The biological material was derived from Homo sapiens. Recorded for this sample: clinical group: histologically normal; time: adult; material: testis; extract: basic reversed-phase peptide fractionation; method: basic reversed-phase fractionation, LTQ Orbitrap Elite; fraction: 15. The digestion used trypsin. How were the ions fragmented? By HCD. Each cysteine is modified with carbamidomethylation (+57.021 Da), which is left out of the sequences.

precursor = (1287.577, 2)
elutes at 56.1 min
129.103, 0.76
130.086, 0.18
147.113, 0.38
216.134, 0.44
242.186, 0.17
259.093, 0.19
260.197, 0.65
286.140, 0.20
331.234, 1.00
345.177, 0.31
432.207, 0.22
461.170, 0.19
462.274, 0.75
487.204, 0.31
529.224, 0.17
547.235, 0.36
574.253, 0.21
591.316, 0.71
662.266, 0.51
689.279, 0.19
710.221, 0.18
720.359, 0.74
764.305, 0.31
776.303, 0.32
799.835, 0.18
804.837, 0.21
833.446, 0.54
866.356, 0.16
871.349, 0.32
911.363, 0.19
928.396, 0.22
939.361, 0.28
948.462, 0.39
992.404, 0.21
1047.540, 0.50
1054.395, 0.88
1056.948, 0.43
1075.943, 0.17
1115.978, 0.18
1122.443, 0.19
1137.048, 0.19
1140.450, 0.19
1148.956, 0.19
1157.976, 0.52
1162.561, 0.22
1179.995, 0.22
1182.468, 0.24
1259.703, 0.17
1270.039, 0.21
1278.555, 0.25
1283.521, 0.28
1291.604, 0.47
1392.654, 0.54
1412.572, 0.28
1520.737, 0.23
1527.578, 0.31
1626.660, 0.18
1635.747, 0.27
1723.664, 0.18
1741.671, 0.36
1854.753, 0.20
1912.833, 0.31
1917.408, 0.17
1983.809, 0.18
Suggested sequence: SKESDDNYDKTEDVDIEEMALK
How sure: firm
Chemical formula: C106H168N26O46S
Intensity explained: 85%
Source protein: O-phosphoseryl-tRNA(Sec) selenium transferase (SEPSECS, Q9HD40)
Location: 466-487
Species: Homo sapiens
Neutral mass: 2573.139 Da
Fragment ions: 331.234 -> y3+; 1054.395 -> b9+; 129.103 -> y1-H2O+; 462.274 -> y4+; 720.359 -> y6+; 591.316 -> y5+; 260.197 -> y2+; 833.446 -> y7+; 1392.654 -> y12+; 1157.976 -> b20++; 662.266 -> b6+; 1047.540 -> y9+; 1291.604 -> y11+; 216.134 -> b2+; 1056.948 -> b18++; 948.462 -> y8+; 147.113 -> y1+; 1741.671 -> b15+; 547.235 -> b5+; 776.303 -> b7+; 871.349 -> b15++; 764.305 -> b13++; 345.177 -> b3+; 1527.578 -> b13+; 487.204 -> DIEE internal; 939.361 -> b8+; 1412.572 -> b12+; 1283.521 -> b11+; 1635.747 -> y14+; 1278.555 -> parent-H2O++; 1182.468 -> b10+; 1520.737 -> y13+; 432.207 -> b4+; 1162.561 -> y10+; 1179.995 -> y20++; 992.404 -> b17++; 804.837 -> b14-H2O++; 1854.753 -> b16+; 461.170 -> EEMA internal; 1122.443 -> b19++; 259.093 -> EE internal; 1148.956 -> b20-H2O++; 1723.664 -> b15-H2O+; 130.086 -> y1-NH3+; 1983.809 -> b17+; 1626.660 -> b14+; 529.224 -> b5-H2O+; 242.186 -> y2-H2O+